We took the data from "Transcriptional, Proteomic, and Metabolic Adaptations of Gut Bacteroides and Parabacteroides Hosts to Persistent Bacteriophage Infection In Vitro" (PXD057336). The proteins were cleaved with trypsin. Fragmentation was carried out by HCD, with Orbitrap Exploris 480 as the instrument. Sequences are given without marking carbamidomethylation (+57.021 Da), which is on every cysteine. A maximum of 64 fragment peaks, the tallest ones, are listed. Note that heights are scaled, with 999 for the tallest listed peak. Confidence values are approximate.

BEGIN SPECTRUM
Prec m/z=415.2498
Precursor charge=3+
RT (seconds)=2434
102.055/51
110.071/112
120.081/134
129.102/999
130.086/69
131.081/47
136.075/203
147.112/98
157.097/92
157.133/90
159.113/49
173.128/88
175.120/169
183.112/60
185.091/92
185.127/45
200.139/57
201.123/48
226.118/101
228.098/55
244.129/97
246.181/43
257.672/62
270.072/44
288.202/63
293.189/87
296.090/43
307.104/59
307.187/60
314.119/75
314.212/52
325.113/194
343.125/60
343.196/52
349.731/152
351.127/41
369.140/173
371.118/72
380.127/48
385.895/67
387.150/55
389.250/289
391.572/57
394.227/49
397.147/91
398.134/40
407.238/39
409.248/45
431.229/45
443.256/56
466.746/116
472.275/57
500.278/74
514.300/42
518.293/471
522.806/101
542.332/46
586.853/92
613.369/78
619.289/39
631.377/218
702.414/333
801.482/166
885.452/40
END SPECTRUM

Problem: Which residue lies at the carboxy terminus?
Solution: R (arginine).

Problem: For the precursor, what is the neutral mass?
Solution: 1242.728 Da, calculated as (m/z − 1.00728) × 3.

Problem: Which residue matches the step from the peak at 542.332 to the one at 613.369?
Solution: The difference is 71.037, which corresponds to alanine (A), residue mass 71.037.

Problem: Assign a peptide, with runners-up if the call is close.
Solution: AKDKVALETLR
Probability correct: 0.99

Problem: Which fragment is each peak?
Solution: 102.055 [imm E] | 175.120 [y1] | 183.112 [b2-NH3] | 200.139 [b2] | 288.202 [y2] | 307.187 [b6++] | 343.196 [y6-NH3++] | 389.250 [y3] | 391.572 [y10+++] | 409.248 [prec-H2O+++] | 443.256 [b4] | 500.278 [y4-H2O] | 518.293 [y4] | 522.806 [y9++] | 542.332 [b5] | 586.853 [y10++] | 613.369 [b6] | 631.377 [y5] | 702.414 [y6] | 801.482 [y7]